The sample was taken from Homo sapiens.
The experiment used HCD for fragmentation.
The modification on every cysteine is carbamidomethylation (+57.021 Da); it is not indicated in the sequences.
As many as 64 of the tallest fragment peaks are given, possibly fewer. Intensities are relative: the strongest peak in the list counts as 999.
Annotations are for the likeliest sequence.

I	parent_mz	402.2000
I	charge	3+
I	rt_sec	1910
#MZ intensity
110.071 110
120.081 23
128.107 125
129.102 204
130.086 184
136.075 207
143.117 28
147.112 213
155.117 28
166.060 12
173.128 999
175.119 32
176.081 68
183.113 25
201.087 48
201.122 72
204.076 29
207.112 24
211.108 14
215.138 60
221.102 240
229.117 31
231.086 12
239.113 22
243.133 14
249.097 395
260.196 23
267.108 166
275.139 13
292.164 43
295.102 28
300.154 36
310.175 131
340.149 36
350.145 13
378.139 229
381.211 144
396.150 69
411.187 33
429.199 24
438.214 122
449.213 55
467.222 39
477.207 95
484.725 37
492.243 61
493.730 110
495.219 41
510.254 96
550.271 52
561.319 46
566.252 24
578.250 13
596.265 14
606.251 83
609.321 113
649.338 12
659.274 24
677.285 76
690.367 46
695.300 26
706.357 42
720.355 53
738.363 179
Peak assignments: [(147.112, "y1 +K"), (310.175, "y2 +Y"), (381.211, "y3 +A"), (510.254, "y4 +E"), (609.321, "y5 +V"), (738.363, "y6 +E"), (438.214, "y7++ +H"), (201.122, "b2 +SI"), (467.222, "b4 +EH"), (596.265, "b5 +E"), (129.102, "y1-H2O"), (130.086, "y1-NH3"), (292.164, "y2-H2O"), (492.243, "y4-H2O"), (720.355, "y6-H2O"), (493.730, "y8-H2O++"), (550.271, "y9-H2O++"), (183.113, "b2-H2O"), (449.213, "b4-H2O"), (578.250, "b5-H2O"), (173.128, "a2"), (201.087, "int EA"), (211.108, "int EV-H2O"), (215.138, "int IE-CO"), (229.117, "int EV"), (239.113, "int EH-CO"), (243.133, "int IE"), (249.097, "int EH-H2O"), (267.108, "int EH"), (300.154, "int VEA"), (378.139, "int EHE-H2O"), (396.150, "int EHE"), (429.199, "int EVEA"), (495.219, "int EHEV"), (110.071, "imm. H"), (136.075, "imm. Y")]
Top hit: SIEHEVEAYK
P(correct): 99%
PTMs: none | Chemical formula: C53H81N13O19 | Monoisotopic mass: 1203.5772 Da | Precursor mass error: +0.8 ppm | From protein: Dynamin-3 (DNM3, Q9UQ16) | Location: 306-315 | Neutral mass: 1203.578 Da